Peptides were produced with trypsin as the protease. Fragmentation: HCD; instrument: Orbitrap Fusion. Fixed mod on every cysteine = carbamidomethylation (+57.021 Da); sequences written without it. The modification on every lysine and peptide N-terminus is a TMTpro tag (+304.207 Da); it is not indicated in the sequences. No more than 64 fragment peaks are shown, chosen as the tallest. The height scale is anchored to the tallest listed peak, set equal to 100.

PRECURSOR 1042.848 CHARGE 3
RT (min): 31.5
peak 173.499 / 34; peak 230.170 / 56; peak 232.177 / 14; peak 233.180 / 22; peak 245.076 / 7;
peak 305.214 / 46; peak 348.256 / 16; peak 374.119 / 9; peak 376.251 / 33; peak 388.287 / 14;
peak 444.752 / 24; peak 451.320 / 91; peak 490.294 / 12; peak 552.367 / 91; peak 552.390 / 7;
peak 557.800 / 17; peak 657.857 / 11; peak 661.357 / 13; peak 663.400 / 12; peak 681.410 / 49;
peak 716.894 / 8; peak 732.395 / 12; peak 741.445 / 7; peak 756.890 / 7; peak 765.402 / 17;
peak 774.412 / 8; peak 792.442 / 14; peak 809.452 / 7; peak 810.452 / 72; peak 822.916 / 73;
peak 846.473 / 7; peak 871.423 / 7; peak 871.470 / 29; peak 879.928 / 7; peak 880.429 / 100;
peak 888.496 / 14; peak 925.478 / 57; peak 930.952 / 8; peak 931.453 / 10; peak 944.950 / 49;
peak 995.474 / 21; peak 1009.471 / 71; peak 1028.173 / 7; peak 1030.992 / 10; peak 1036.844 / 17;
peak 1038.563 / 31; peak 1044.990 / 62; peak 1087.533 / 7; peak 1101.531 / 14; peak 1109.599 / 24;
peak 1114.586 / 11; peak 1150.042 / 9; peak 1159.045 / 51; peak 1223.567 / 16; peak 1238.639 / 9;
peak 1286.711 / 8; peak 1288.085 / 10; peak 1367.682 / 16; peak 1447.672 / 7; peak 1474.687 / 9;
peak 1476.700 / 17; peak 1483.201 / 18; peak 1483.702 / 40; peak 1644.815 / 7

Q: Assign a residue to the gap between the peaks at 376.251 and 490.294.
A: The spacing of 114.043 matches asparagine (N), whose residue mass is 114.043.

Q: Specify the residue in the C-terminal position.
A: K (lysine).

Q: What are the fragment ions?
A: y1 (451.320), y2 (552.367), y3 (681.410), y4 (810.452), y5 (925.478), y6 (1038.563), y7 (1109.599), y8 (1238.639), y9 (1367.682), b1 (376.251), b2 (490.294), b4 (661.357), b5 (732.395), b6 (888.496), b6++ (444.752), b8 (1114.586), b8++ (557.800), b10++ (657.857), b12++ (765.402), b13 (1644.815), b13++ (822.916), b14++ (880.429), b15++ (944.950), b16++ (1009.471), b17++ (1044.990), b18++ (1101.531), b19++ (1159.045), b20++ (1223.567), b21++ (1288.085), y3-H2O (663.400), y4-H2O (792.442), b6-NH3 (871.470), b12-NH3++ (756.890), b14-H2O++ (871.423), b19-H2O++ (1150.042), a1 (348.256), prec-H2O+++ (1036.844), internal-DE (245.076), internal-DEE (374.119), intact tag (305.214)

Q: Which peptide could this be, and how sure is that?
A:
- ANGNARPETVTNDDEEALDEETK (confidence 99%)

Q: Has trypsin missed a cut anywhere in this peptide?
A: No, none.

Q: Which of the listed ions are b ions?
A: b1, b2, b4, b5, b6, b8, b10, b12, b13, b14, b15, b16, b17, b18, b19, b20 and b21.

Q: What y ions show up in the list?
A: y1, y2, y3, y4, y5, y6, y7, y8 and y9.